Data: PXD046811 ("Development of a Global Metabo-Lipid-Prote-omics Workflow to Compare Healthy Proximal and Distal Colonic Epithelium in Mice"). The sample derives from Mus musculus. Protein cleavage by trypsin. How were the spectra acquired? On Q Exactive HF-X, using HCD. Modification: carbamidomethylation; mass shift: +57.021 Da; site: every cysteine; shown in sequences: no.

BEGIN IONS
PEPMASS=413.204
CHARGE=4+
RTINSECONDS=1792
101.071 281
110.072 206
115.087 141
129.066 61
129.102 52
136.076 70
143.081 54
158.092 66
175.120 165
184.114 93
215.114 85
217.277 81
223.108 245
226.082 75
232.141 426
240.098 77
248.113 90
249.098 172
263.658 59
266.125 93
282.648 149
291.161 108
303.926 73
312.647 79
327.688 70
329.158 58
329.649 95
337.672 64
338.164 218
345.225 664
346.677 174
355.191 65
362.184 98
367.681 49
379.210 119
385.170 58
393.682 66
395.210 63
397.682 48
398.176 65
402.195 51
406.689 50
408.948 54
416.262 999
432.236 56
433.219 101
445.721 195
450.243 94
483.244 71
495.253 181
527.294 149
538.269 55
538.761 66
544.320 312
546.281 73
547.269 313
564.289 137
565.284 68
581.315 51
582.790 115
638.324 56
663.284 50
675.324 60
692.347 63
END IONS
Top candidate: RTHNDIIHNENMR
Estimated probability: 0.90
Mods: none
Matched intensity: 10%
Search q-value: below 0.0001
Protein: Ezrin (Ezr, P26040)
Observed mass: 1648.787 Da
Residues the ladder does not order: R1-H3, N4-D5, I6-H8, N9-M12
Peak identities: 175.120 y1+, 663.284 y5+, 395.210 b3+, 312.647 b5++, 158.092 y1-NH3+, 402.195 y3-H2O+, 266.125 y4-H2O++, 408.948 prec-NH3++++, 110.072 imm H